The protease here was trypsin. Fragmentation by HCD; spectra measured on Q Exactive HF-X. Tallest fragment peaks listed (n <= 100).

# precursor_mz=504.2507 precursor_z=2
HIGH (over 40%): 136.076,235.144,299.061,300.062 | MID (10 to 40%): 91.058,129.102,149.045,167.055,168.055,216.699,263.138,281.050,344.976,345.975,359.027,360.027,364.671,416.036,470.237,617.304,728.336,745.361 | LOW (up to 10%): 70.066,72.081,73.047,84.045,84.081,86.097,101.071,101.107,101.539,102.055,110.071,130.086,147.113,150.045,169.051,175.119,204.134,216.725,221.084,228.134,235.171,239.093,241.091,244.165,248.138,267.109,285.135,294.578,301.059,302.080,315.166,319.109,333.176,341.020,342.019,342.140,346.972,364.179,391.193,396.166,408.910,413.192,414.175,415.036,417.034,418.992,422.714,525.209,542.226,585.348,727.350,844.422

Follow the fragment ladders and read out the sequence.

The precursor, m/z 504.2507 with charge state 2+, has neutral mass 1006.487 Da.

Take water plus a proton (19.018) as the start and read the y series from the C-terminus:
y1 147.113: +128.095 = K
y2 204.134: +57.021 = G
y3 333.176: +129.042 = E
y4 470.237: +137.061 = H
y5 617.304: +147.067 = F
y6 745.361: +128.057 = Q
y7 844.422: +99.061 = V
Gap from the last y ion to MH+: 163.07 = Y

b ions read from the N-terminal end; the starting point is a proton (1.007):
b2 263.138: +262.131 = a mass that would fit V + Y
b3 391.193: +128.055 = Q

The peptide that matches is YVQFHEGK, with a calculated mass of 1006.487 Da.

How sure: almost certain
Marked peaks: 72.081 [imm(V)], 84.045 [imm(E-H2O)], 84.081 [imm(K-NH3)], 101.071 [imm(Q)], 101.107 [imm(K)], 102.055 [imm(E)], 110.071 [imm(H)], 129.102 [y1-H2O], 130.086 [y1-NH3], 136.076 [imm(Y)], 147.113 [y1], 204.134 [y2], 235.144 [a2], 263.138 [b2], 315.166 [y3-H2O], 333.176 [y3], 364.179 [y6-H2O(2+)], 364.671 [y6-NH3(2+)], 391.193 [b3], 396.166 [int FHE-H2O], 413.192 [int QFH], 414.175 [int FHE], 422.714 [y7(2+)], 470.237 [y4], 617.304 [y5], 727.350 [y6-H2O], 728.336 [y6-NH3], 745.361 [y6], 844.422 [y7]